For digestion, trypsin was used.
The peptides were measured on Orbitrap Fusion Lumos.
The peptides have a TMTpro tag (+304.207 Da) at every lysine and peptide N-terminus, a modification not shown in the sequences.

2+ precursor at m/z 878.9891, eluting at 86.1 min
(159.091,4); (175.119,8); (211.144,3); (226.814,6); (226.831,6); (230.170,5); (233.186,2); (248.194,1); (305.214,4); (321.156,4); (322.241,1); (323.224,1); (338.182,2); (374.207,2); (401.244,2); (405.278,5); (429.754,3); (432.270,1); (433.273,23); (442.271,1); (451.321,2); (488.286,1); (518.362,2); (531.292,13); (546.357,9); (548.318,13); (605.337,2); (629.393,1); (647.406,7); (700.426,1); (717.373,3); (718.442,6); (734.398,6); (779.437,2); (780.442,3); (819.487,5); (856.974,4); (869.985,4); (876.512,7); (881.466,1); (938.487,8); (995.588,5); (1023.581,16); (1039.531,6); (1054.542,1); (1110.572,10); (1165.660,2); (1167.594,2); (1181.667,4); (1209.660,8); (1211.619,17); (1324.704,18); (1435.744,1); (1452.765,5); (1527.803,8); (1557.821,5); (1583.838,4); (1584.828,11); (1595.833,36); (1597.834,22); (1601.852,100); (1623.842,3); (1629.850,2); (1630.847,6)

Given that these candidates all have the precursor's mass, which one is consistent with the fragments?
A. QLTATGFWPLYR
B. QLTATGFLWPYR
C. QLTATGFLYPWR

(A)
b and y ions matched: 18 for A, 16 for B and 15 for C.

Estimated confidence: secure
Assignments:
159.091	imm. W
175.119	y1
211.144	internal PL
305.214	whole tag
321.156	y2-NH3
338.182	y2
374.207	internal PLY
405.278	a1
433.273	b1
518.362	a2
531.292	y4-NH3
546.357	b2
548.318	y4
629.393	b3-H2O
647.406	b3
700.426	b4-H2O
717.373	y5-NH3
718.442	b4
734.398	y5
819.487	b5
869.985	parent-H2O++
876.512	b6
881.466	y6
938.487	y7
995.588	a7
1023.581	b7
1039.531	y8
1110.572	y9
1181.667	a8
1209.660	b8
1211.619	y10
1324.704	y11